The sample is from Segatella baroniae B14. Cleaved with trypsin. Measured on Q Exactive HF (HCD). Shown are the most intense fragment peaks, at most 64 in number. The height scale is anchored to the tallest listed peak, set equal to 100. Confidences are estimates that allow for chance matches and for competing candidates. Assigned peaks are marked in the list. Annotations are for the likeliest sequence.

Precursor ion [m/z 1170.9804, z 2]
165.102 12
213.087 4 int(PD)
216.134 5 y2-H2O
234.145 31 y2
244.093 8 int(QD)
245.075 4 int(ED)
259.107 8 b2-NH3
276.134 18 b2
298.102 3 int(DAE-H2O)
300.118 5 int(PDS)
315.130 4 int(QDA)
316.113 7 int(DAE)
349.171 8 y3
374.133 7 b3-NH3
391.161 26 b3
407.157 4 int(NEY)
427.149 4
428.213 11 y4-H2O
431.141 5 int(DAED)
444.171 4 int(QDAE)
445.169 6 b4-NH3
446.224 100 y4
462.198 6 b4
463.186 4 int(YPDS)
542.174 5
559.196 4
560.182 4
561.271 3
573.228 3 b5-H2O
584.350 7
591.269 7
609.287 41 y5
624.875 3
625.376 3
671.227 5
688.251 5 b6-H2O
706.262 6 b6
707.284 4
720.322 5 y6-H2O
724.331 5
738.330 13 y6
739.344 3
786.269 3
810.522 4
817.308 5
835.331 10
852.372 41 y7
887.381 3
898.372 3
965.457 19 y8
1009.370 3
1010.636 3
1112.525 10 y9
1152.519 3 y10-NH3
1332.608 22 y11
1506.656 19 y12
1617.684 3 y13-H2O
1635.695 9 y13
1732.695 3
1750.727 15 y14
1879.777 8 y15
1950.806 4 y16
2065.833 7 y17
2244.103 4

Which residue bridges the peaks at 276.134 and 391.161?
Observed 115.027, residue mass 115.027, matched to aspartate (D).

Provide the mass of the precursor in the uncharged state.
Neutral mass: 2339.946 Da; formula: (m/z − 1.00728) × 2.

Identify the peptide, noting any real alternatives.
FQDAEDEC(pam)YGFINEYPDSK
Probability: 90%